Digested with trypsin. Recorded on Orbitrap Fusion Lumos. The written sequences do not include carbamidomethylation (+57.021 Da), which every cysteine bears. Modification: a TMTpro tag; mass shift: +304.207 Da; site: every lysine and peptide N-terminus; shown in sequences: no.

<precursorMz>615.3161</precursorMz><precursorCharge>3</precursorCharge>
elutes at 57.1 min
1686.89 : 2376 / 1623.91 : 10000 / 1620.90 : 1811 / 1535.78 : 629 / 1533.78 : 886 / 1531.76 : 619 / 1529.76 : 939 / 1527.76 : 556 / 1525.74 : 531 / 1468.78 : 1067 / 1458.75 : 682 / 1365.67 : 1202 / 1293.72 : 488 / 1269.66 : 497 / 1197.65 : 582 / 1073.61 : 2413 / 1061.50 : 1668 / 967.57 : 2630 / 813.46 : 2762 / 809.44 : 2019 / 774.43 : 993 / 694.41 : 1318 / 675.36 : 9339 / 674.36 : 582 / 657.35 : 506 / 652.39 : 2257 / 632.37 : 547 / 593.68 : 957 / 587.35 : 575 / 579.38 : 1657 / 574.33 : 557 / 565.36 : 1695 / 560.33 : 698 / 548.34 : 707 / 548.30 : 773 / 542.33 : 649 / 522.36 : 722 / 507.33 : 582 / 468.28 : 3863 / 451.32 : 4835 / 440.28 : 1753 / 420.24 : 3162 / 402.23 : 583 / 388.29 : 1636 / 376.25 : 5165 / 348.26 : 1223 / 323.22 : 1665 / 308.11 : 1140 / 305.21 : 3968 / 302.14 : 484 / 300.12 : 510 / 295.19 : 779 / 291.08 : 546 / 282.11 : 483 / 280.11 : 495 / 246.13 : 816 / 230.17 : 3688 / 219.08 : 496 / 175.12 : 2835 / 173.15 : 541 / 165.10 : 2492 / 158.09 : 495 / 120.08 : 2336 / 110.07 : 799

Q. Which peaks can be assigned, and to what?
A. y1 +K 451.32, y2 +N 565.36, y3 +S 652.39, b1 +A 376.25, b3 +PS 560.33, b4 +D 675.36, b5 +V 774.43, b8 +GDD 1061.50, y2-NH3 548.34, b3-H2O 542.33, b4-H2O 657.35, a1 348.26, int. PSD-H2O 282.11, int. PSD 300.12, cleaved tag 305.21

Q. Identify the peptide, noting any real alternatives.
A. APSDVGDDMSNK (0.99)

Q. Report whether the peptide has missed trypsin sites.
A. No site was missed.

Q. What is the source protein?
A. Syndecan-4 (Sdc4, O35988), residues 117 to 128.

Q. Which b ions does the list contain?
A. b1, b3, b4, b5 and b8.